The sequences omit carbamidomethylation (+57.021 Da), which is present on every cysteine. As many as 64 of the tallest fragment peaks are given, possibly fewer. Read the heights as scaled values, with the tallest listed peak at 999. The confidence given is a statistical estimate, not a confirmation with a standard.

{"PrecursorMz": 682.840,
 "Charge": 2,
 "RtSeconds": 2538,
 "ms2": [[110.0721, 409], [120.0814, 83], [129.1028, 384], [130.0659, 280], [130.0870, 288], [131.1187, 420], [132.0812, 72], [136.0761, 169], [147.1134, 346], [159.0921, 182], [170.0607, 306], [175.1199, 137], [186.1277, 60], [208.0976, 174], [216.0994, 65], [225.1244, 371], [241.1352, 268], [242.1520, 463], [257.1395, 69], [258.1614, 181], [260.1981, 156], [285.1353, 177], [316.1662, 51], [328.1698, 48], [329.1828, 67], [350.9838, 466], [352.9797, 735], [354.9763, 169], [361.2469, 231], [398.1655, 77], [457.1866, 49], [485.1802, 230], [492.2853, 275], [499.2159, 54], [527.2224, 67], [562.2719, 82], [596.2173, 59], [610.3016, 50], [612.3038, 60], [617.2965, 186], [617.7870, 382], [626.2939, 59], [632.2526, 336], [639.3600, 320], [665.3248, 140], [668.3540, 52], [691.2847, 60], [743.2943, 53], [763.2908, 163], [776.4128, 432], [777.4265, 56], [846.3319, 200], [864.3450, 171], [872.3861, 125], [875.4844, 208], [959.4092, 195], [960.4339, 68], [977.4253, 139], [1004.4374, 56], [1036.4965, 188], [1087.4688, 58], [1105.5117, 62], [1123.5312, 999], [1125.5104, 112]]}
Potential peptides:
1. IQ(deam)SCVHFMTLK - 0.65
2. IQSCVHFMTLK selected as M+1 - 0.35
The 1 Da shift has two readings: isotope or deamidation.
Fragment assignments (top candidate):
110.0721  imm. H
120.0814  imm. F
129.1028  y1-H2O
130.0870  y1-NH3
147.1134  y1
225.1244  b2-H2O
260.1981  y2
361.2469  y3
492.2853  y4
617.2965  y10-H2O^2+
617.7870  y10-NH3^2+
626.2939  y10^2+
639.3600  y5
776.4128  y6
875.4844  y7
1004.4374  b8
1087.4688  b9-H2O
1105.5117  y9-NH3

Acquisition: Organism(s): Homo sapiens. Digested with trypsin. Fragment ions were generated by HCD.